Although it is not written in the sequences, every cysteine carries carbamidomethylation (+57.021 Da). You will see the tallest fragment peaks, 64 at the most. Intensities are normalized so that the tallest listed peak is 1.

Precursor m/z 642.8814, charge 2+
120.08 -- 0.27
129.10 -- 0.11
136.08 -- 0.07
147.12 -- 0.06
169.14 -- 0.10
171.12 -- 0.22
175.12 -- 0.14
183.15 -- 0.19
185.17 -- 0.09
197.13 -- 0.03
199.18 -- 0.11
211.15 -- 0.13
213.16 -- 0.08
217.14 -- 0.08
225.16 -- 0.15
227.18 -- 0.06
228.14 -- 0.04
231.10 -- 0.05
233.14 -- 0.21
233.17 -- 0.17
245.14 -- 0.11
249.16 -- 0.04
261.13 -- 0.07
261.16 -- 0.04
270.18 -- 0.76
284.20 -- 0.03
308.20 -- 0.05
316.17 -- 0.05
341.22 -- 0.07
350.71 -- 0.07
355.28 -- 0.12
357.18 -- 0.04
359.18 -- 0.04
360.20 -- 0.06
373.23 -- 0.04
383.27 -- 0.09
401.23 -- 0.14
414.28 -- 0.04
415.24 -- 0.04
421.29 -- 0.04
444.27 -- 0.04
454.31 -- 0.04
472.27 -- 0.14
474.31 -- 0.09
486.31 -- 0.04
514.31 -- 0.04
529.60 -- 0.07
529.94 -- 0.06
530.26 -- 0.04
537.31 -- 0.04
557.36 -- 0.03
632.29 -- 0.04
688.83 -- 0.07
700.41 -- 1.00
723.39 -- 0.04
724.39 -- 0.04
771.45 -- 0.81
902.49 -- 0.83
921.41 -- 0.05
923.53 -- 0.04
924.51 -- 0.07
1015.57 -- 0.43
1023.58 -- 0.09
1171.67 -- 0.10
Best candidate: IGVLMAPESIVR
How sure: 0.99
PTMs: none; Calculated monoisotopic mass: 1283.7271 Da; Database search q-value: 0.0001; Observed mass: 1283.748 Da; Residues the ladder does not order: P7-E8, S9-V11
Assignments: 171.12 b2, 175.12 y1, 185.17 int. VL-CO, 213.16 int. VL, 217.14 int. LM-CO, 245.14 int. LM, 270.18 b3, 316.17 int. LMA, 350.71 y6 2+, 355.28 a4, 383.27 b4, 401.23 int. GVLM, 415.24 int. VLMA, 474.31 y4, 514.31 b5, 700.41 y6, 771.45 y7, 902.49 y8, 1015.57 y9, 1171.67 y11

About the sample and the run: The sample: material: bacterial cells; medium: meat simulation medium; time: exponential growth phase. Proteins were cut into peptides with trypsin. Mass spectrometer Q Exactive HF-X, fragmentation HCD.